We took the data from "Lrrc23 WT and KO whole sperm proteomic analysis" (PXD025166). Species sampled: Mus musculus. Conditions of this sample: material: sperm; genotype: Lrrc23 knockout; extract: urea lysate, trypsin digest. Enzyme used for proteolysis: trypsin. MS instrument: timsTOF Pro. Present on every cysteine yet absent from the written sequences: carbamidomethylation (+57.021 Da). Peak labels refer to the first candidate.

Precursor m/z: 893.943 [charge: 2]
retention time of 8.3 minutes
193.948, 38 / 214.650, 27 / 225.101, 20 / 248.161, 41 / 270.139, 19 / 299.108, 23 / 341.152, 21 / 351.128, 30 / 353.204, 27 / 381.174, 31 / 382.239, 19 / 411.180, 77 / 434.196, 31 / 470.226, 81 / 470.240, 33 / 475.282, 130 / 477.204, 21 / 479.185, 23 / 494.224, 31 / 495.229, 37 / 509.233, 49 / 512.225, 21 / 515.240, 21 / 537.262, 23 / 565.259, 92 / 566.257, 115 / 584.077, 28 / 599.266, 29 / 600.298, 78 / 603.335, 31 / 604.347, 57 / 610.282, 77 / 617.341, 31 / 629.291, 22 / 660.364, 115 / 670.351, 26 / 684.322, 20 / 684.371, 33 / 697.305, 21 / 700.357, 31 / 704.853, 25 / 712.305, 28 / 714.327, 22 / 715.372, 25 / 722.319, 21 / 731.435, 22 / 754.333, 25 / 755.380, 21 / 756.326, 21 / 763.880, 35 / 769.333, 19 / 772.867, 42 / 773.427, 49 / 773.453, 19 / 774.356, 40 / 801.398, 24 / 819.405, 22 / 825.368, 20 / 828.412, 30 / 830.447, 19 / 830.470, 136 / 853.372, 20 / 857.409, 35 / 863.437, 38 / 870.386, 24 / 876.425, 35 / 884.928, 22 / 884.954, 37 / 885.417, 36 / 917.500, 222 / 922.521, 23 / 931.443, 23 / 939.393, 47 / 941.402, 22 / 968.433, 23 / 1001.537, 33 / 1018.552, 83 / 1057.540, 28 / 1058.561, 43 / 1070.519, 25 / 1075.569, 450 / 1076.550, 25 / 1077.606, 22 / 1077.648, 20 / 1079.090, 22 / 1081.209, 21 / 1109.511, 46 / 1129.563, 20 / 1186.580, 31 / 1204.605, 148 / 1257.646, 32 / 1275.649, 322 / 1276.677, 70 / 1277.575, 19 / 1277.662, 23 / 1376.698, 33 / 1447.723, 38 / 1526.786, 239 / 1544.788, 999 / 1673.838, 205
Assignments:
248.161 y2
475.282 y4
603.335 y5
660.364 y6
773.453 y7
830.470 y8
917.500 y9
1018.552 y10
1075.569 y11
1204.605 y12
1275.649 y13
1376.698 y14
1447.723 y15
1544.788 y16
1673.838 y17
411.180 b4
512.225 b5
712.305 b7
769.333 b8
870.386 b9
1001.537 y10-NH3
1058.561 y11-NH3
1257.646 y13-H2O
715.372 y15-H2O++
1526.786 y16-H2O
763.880 y16-H2O++
828.412 y17-H2O++
494.224 b5-H2O
565.259 b6-H2O
939.393 b10-H2O
1109.511 b12-H2O
884.928 parent-H2O++
885.417 parent-NH3++
470.226 int PATAE
Proposed peptide: [+42.0106]-AEPATAEGTSGLGQQVTK
Confidence in the match: very strong, 99%
Elemental formula: C74H123N21O30 | Theoretical neutral mass: 1785.8745 Da | Intensity explained: 66% | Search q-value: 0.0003 | Species: Mus musculus | Residues the ladder does not order: Q15-V16, T17-K18